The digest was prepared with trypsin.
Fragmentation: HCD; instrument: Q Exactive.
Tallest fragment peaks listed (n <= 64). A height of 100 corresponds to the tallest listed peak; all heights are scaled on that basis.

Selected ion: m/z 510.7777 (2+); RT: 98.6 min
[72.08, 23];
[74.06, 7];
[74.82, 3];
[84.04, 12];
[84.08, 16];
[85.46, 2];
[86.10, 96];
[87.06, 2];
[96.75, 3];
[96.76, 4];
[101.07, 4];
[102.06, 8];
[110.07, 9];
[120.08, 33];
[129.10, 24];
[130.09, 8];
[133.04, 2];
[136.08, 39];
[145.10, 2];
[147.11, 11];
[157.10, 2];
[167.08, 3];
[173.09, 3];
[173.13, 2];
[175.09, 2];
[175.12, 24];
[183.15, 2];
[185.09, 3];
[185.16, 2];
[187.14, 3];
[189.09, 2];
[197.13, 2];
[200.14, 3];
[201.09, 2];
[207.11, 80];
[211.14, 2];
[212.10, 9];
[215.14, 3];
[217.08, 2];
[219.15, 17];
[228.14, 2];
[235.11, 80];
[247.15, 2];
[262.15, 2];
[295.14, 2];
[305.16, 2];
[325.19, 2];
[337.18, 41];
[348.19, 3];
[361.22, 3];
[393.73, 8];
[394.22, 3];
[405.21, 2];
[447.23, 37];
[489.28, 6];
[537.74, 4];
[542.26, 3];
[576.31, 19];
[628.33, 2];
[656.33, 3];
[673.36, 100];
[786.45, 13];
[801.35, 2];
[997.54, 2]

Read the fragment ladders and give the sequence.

The precursor m/z of 510.7777 at charge 2+ translates to a neutral mass of 1019.541 Da.

The y series goes from the C-terminus, and its starting value is water plus a proton (19.018):
y1 175.12: +156.10 = R
y2 262.15: +87.03 = S
y3 361.22: +99.07 = V
y4 489.28: +128.06 = Q
y5 576.31: +87.03 = S
y6 673.36: +97.05 = P
y7 786.45: +113.09 = L/I
Step from the final y ion to the whole peptide (MH+): 234.10 = a gap (could be A + Y, or F + S, or H + P, in either order)

For the b series, read from the N-terminus and start from a proton (1.007):
b2 235.11: +234.10 = a gap (could be A + Y, or F + S, or H + P, in either order)
b3 348.19: +113.08 = L/I

Result: {234.10}LPSQVSR, incomplete where a mass is shown. Read L as L or I.

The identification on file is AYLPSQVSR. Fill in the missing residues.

AY accounts for the 234.10 gap (calc. 234.100).
Total: 1019.540 Da calculated, 1019.541 Da from the precursor.

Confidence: 0.99
Labelled peaks: 72.08 is immonium V | 84.04 is immonium Q-NH3 | 86.10 is immonium L/I | 101.07 is immonium Q | 136.08 is immonium Y | 157.10 is internal-PS-CO | 167.08 is internal-PS-H2O | 175.12 is y1 | 183.15 is internal-LP-CO | 185.09 is internal-PS | 200.14 is internal-QV-CO | 207.11 is a2 | 211.14 is internal-LP | 228.14 is internal-QV | 235.11 is b2 | 262.15 is y2 | 337.18 is y6^2+ | 348.19 is b3 | 361.22 is y3 | 393.73 is y7^2+ | 489.28 is y4 | 576.31 is y5 | 656.33 is y6-NH3 | 673.36 is y6 | 786.45 is y7